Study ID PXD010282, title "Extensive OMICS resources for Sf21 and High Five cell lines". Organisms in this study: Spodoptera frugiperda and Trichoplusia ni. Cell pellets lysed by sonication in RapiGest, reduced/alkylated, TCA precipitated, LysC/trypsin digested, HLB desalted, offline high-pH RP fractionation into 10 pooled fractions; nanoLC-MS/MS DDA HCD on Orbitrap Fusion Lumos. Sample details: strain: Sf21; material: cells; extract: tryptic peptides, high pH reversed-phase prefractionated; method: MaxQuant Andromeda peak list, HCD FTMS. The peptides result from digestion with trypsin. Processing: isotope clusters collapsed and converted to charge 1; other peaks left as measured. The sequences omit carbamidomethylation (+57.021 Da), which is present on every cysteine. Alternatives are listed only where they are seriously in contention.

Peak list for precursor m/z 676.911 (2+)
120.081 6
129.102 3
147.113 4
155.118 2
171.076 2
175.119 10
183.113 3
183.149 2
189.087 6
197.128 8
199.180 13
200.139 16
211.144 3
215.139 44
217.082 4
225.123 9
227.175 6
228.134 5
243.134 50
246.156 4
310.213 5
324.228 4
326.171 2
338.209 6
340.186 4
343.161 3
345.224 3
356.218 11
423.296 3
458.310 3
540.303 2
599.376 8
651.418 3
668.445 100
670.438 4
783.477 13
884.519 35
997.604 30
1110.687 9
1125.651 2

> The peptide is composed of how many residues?
12 residues.

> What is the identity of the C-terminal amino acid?
R, that is, arginine.

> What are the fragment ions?
175.12 is y_1 +R; 246.16 is y_2 +A; 345.22 is y_3 +V; 458.31 is y_4 +L; 668.45 is y_6 +PL; 783.48 is y_7 +D; 884.52 is y_8 +T; 997.60 is y_9 +I; 1110.69 is y_10 +I; 243.13 is b_2 +EL; 356.22 is b_3 +I; 651.42 is y_6-NH3; 225.12 is b_2-H2O; 338.21 is b_3-H2O; 215.14 is a_2; 183.15 is internal-PL-CO; 189.09 is internal-TD-CO; 199.18 is internal-LI-CO; 211.14 is internal-PL; 217.08 is internal-TD; 227.18 is internal-LI; 324.23 is internal-PLL; 326.17 is internal-DPL; 423.30 is internal-PLLV

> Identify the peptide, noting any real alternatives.
ELIITDPLLVAR
ID confidence: 99%

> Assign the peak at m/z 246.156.
That's y_2 at m/z 246.156, in other words the last 2 residues (AR), charge 1+.

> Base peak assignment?
At m/z 668.445: y_6, corresponding to the last 6 residues (PLLVAR), charge 1+.

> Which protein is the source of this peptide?
SFRICE_004522 (SFRICE_004522, A0A2H1W7F0, Spodoptera frugiperda), residues 88 to 99 (not unique: other genes encoding it, 1).

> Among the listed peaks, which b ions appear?
b2 and b3.